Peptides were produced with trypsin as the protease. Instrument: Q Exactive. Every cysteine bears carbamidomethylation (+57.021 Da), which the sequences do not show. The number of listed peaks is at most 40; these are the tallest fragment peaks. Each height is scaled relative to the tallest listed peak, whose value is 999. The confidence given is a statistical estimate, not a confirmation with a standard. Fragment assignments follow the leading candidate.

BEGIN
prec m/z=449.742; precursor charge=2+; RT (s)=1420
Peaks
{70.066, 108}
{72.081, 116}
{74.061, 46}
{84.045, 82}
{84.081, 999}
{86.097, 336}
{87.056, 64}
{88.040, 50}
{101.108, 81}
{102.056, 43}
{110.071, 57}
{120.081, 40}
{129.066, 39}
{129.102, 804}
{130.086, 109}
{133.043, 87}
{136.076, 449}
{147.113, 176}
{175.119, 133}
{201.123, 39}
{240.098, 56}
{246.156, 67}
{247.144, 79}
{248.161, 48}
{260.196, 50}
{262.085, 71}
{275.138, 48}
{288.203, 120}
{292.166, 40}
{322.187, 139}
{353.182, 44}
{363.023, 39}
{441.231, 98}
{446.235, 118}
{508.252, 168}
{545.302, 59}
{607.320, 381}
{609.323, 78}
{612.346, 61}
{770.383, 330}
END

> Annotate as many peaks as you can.
175.119 y1+ +R | 322.187 y2+ +F | 508.252 y4+ +GE | 607.320 y5+ +V | 770.383 y6+ +Y | 292.166 b2+ +KY | 275.138 b2-NH3+ | 101.108 a1+ | 441.231 parent-NH3++ | 72.081 V immonium | 84.045 E-H2O immonium | 84.081 K-NH3 immonium | 102.056 E immonium | 120.081 F immonium | 136.076 Y immonium

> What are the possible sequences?
KYVGEFR
Certainty: confident

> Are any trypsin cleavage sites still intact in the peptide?
Cleavage was missed after K1, for a total of 1.

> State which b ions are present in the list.
b2.

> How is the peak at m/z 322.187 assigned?
Ion y2+ is the peak at m/z 322.187: the last 2 residues (FR), charge 1+.

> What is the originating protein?
MORN motif containing protein (F7D13_11560, A0ABX6EIX1, Methylocystis rosea), residues 273 to 279 (other genes whose proteins hold it: 1).